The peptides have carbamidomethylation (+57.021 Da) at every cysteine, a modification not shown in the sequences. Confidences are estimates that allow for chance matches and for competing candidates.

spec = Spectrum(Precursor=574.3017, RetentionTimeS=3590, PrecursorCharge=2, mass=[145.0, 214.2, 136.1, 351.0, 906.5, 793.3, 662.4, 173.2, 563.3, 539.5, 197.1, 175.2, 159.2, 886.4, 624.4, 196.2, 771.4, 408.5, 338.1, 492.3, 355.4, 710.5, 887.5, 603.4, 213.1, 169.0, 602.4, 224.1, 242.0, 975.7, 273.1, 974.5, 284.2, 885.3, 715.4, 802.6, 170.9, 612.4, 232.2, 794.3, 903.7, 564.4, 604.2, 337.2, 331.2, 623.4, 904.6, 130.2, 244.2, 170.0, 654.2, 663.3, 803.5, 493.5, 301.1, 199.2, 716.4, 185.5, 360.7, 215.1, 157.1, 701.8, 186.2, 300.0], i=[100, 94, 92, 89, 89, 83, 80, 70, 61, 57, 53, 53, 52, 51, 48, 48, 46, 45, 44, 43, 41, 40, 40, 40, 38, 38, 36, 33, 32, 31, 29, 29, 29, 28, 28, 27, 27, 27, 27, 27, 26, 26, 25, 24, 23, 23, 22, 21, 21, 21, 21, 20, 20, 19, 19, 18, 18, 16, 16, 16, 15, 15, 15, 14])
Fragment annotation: 175.2: y1; 492.3: y4; 563.3: y5; 662.4: y6; 793.3: y7; 906.5: y8; 355.4: b3; 157.1: y1-H2O; 224.1: b2-H2O; 337.2: b3-H2O; 214.2: a2; 493.5: y4+i; 564.4: y5+i; 663.3: y6+i; 794.3: y7+i
Proposed peptide: QLLMVAGMER
Confidence in the match: very high
Theoretical neutral mass: 1146.5889 Da | Precursor mass error: -0.1 ppm | Matched intensity: 29% | Bonds covered: 6 of 9 | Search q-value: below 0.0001 | Taxon: Mycolicibacterium smegmatis | Neutral mass: 1146.589 Da

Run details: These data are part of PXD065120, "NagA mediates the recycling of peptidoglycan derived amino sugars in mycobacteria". Species: Mycolicibacterium smegmatis. Proteins were digested with trypsin. Measurements were performed with Orbitrap Fusion as the instrument. Fragment tolerance: 0.5 m/z.